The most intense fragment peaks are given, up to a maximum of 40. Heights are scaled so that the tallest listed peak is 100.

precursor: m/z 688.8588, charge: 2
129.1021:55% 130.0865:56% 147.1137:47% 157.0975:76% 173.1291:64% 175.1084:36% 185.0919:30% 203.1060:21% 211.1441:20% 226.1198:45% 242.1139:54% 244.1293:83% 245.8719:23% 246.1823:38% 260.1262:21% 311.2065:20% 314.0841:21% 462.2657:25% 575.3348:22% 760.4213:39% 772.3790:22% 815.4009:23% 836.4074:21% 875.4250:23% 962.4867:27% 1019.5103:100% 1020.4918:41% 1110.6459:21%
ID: VGSLGSDGQLSEVK via the M+1 peak
Certainty: 90%
Modifications: none
Molecular formula: C57H98N16O23
Monoisotopic mass: 1374.6991 Da
Matched intensity: 55%
Cleavages seen: 8 of 13
Peak annotations: 1019.5103 -> y10, 244.1293 -> b3, 157.0975 -> b2, 130.0865 -> y1-NH3, 129.1021 -> a2, 147.1137 -> y1, 226.1198 -> b3-H2O, 760.4213 -> y7, 246.1823 -> y2, 962.4867 -> y9, 575.3348 -> y5

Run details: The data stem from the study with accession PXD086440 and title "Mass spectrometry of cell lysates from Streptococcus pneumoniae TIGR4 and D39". Species in the dataset: Streptococcus pneumoniae TIGR4 and Streptococcus pneumoniae D39. The sample: strain: D39; genotype: wild type; material: cell lysate; extract: size-exclusion fractions 4-5, >10 kDa, SDS-PAGE band. Cleaved with trypsin. For these measurements the instrument was Q Exactive HF.